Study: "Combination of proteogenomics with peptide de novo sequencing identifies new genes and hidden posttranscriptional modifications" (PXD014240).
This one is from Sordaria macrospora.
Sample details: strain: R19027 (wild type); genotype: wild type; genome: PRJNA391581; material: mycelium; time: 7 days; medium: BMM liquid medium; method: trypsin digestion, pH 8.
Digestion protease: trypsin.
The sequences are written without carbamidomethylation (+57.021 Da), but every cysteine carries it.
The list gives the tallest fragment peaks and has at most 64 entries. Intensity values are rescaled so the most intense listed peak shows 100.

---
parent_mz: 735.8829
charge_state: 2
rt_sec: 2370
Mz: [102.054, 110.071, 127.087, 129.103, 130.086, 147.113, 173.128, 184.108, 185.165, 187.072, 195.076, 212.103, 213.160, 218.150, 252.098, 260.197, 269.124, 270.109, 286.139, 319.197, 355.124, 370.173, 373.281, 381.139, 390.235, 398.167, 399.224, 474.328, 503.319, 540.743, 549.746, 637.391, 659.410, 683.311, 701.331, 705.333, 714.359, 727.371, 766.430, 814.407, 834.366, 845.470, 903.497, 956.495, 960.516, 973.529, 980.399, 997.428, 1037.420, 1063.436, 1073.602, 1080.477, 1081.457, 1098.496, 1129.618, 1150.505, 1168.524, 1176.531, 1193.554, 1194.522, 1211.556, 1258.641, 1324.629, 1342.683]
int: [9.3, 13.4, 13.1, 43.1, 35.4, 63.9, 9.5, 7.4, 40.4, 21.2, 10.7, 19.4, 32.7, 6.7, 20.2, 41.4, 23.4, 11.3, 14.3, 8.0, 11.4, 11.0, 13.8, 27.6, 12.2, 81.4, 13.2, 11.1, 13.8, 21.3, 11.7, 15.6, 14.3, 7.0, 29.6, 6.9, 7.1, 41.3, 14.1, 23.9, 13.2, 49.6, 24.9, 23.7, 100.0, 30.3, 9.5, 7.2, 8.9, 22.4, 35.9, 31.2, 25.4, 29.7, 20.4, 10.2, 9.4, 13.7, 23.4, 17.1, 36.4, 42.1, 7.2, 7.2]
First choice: (+26.02)-QGGEIGHEYTLIK (65%)
Peak identities:
* 960.516 = y_8
* 398.167 = b_4
* 147.113 = y_1
* 129.103 = y_1-H2O
* 260.197 = y_2
* 727.371 = precursor-NH3++
* 1211.556 = b_11
* 1073.602 = y_9
* 130.086 = y_1-NH3
* 1080.477 = b_10-H2O
* 1098.496 = b_10
* 381.139 = b_4-NH3
* 1081.457 = b_10-NH3
* 903.497 = y_7
* 269.124 = b_3
* 1193.554 = b_11-H2O
* 540.743 = b_10-H2O++
* 187.072 = int. GE
* 252.098 = b_3-NH3
* 212.103 = b_2
* 637.391 = y_5
* 766.430 = y_6
* 373.281 = y_3
* 110.071 = immonium H
* 834.366 = b_8
* 127.087 = a_1
* 549.746 = b_10++
* 474.328 = y_4
* 370.173 = a_4
* 195.076 = b_2-NH3
* 980.399 = b_9-NH3
* 102.054 = immonium E
* 184.108 = a_2
* 997.428 = b_9
* 705.333 = b_7